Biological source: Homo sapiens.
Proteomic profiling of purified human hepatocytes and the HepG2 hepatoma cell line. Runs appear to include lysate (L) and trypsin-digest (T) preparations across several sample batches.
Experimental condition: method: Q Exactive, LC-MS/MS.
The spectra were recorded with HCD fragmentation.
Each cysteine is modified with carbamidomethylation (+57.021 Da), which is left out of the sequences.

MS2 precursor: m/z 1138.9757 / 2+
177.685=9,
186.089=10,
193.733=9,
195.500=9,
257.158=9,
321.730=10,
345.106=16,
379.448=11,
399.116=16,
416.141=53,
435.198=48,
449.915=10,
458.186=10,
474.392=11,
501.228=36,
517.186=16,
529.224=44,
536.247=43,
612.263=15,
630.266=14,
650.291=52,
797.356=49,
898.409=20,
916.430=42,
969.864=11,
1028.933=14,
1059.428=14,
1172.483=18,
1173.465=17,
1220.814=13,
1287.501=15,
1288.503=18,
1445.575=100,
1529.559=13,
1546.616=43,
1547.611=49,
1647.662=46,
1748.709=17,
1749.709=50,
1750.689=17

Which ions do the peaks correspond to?
- 186.089: b2
- 257.158: y2-18
- 399.116: b4-17
- 416.141: b4
- 435.198: y3
- 458.186: int NDDL
- 501.228: a5
- 529.224: b5
- 536.247: y4
- 612.263: b6-18
- 630.266: b6
- 650.291: y5
- 797.356: y6
- 898.409: y7
- 1172.483: y9
- 1287.501: y10
- 1288.503: y10 13C
- 1445.575: y12
- 1546.616: y13
- 1547.611: y13 13C
- 1647.662: y14
- 1748.709: y15

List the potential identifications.
ANDDLTTTGTDNCTFNTCQK
Confidence in the match: 0.99

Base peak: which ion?
The signal at m/z 1445.575 is annotated y12: the last 12 residues (GTDNCTFNTCQK), charge 1+.

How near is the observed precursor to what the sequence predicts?
Compared with the calculated m/z (1138.9733), the error amounts to +2.1 ppm.

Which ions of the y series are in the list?
y3, y4, y5, y6, y7, y9, y10, y12, y13, y14 and y15.

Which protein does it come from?
Dihydropyrimidinase (DPYS, Q14117), residues 316 to 335.